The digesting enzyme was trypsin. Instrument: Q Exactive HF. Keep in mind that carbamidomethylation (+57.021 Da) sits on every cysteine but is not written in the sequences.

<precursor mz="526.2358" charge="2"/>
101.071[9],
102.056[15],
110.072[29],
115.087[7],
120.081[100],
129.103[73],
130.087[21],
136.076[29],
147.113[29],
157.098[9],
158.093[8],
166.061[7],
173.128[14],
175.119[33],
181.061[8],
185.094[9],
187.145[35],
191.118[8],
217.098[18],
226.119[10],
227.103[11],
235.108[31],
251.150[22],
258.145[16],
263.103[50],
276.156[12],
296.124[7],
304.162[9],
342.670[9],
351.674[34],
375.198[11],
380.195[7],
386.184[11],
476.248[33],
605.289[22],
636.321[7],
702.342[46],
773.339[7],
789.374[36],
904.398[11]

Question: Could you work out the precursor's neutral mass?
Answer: Neutral mass = 2 × (m/z − 1.00728) = 1050.457 Da.

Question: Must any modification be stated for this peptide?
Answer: No, nothing to report.

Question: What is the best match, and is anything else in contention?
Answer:
1. FDSPETAER, almost certain

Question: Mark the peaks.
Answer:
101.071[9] unknown,
102.056[15] imm. E,
110.072[29] unknown,
115.087[7] unknown,
120.081[100] imm. F,
129.103[73] unknown,
130.087[21] unknown,
136.076[29] unknown,
147.113[29] unknown,
157.098[9] int(SP-CO),
158.093[8] y(1)-NH3,
166.061[7] unknown,
173.128[14] unknown,
175.119[33] y(1),
181.061[8] unknown,
185.094[9] int(SP),
187.145[35] unknown,
191.118[8] unknown,
217.098[18] unknown,
226.119[10] unknown,
227.103[11] int(PE),
235.108[31] a(2),
251.150[22] unknown,
258.145[16] unknown,
263.103[50] b(2),
276.156[12] unknown,
296.124[7] unknown,
304.162[9] y(2),
342.670[9] y(6)-H2O^2+,
351.674[34] y(6)^2+,
375.198[11] y(3),
380.195[7] unknown,
386.184[11] y(7)-H2O^2+,
476.248[33] y(4),
605.289[22] y(5),
636.321[7] unknown,
702.342[46] y(6),
773.339[7] unknown,
789.374[36] y(7),
904.398[11] y(8)

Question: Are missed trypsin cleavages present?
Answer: No, none.

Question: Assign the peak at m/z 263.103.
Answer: The ion b(2) gives the peak at m/z 263.103; it corresponds to the first 2 residues (FD), charge 1+.

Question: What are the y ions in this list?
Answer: y1, y2, y3, y4, y5, y6, y7 and y8.

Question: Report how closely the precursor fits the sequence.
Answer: Theoretical m/z 526.2382; mass error -4.5 ppm.